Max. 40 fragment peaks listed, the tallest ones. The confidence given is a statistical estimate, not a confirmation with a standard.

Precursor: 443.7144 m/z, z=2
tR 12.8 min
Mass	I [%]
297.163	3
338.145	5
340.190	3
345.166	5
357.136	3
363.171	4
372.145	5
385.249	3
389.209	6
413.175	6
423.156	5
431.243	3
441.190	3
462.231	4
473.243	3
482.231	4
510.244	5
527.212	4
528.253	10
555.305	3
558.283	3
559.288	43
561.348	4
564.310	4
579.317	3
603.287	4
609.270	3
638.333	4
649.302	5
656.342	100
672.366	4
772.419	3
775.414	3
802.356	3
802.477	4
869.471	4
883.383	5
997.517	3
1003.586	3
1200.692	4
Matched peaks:
y3 462.231
y4 559.288
y5 656.342
y5-H2O 638.333
Top hit: ETPPEWK, 80%; else anything else, 20%
Neutral mass: 885.414 Da

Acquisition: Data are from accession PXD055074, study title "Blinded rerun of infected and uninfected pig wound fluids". The sample analysed here came from Sus scrofa domesticus. Experimental condition: material: wound fluid from dressing; time: 24 hours post infection (day 1); extract: endogenous peptides (30 kDa filtrate). The protease here was trypsin. Mass spectrometer used: timsTOF HT.